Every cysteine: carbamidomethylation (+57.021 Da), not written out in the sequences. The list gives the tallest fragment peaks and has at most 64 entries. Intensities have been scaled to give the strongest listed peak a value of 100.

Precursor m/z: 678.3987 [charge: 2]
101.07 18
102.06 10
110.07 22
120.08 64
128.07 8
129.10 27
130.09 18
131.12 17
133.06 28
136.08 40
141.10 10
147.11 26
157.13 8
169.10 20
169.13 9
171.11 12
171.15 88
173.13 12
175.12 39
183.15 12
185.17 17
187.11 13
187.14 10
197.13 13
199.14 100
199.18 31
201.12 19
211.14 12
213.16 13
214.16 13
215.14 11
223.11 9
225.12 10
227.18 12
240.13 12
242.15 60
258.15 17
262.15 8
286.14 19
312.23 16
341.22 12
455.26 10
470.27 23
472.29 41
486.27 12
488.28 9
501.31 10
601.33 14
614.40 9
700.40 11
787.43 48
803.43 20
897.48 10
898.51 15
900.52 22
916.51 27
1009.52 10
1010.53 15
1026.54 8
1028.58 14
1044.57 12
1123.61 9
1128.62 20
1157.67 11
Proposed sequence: unknown
Precursor neutral mass: 1354.783 Da

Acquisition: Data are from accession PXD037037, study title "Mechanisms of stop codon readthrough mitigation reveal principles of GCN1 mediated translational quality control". Organisms in this study: Caenorhabditis elegans and Homo sapiens. Proteins were subjected to digestion with trypsin. Mass spectrometer: Q Exactive HF. Fragmentation method: HCD.